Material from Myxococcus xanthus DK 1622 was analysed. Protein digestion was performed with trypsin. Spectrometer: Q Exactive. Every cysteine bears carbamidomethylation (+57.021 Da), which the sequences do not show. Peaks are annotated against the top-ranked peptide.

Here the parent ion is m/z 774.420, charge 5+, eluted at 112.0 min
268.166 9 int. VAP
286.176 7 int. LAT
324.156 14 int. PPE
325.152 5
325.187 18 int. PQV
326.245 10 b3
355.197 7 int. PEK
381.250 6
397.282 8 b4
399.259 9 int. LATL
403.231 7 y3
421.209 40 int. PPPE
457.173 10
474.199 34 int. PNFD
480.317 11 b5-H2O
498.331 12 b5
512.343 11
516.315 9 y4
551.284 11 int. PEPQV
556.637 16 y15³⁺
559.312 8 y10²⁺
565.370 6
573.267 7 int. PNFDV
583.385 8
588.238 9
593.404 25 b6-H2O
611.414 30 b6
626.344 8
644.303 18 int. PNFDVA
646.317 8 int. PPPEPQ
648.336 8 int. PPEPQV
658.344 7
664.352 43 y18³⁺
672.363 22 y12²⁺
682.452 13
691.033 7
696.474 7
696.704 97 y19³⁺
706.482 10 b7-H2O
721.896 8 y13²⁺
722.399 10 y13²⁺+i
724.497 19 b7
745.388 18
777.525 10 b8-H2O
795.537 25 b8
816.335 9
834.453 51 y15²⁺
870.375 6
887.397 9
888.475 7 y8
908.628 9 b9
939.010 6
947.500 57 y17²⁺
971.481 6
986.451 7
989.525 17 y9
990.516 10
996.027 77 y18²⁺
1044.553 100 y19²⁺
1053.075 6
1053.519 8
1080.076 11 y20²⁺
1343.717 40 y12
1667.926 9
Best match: LVLATLLALDNPNFDVAPPPEPQVPEKTDTGVLVER (99%)
Explained intensity: 83%
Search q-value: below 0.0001
Taxon: Myxococcus xanthus
Measured neutral mass: 3867.064 Da
Order taken from the database: L1-L3, D10-V16, P20-E21, P22-Q23, P25-E26, D29-V32, V34-R36